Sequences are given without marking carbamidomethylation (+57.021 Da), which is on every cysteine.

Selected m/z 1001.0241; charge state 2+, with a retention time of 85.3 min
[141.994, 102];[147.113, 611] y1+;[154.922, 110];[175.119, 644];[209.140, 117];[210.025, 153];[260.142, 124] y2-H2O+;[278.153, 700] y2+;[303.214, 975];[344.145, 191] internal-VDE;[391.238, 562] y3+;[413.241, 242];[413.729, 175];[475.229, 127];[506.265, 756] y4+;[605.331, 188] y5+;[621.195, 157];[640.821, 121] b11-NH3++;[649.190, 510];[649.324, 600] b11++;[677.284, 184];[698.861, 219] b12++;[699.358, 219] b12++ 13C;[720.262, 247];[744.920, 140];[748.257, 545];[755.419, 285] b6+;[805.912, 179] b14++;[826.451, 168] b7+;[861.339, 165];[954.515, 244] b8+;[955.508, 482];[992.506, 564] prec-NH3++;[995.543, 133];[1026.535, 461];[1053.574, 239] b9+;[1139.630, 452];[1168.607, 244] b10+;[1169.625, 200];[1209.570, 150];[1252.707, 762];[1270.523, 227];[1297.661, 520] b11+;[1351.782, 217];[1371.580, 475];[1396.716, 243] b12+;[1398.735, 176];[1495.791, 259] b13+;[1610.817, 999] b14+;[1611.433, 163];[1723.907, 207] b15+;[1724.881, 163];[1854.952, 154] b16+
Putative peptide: RLQQTQAQVDEVVDIMK (0.99)
Calculated mass: 2000.0361 Da
Share of listed intensity explained: 50%
Backbone bonds with an ion: 11 of 16
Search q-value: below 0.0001
Neutral mass: 2000.034 Da
Residues whose order the peaks leave open: R1-Q6

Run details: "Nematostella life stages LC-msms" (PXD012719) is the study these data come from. The sample comes from Nematostella vectensis. The protein sample was treated with trypsin for digestion. Instrument: Q Exactive; fragmentation: HCD.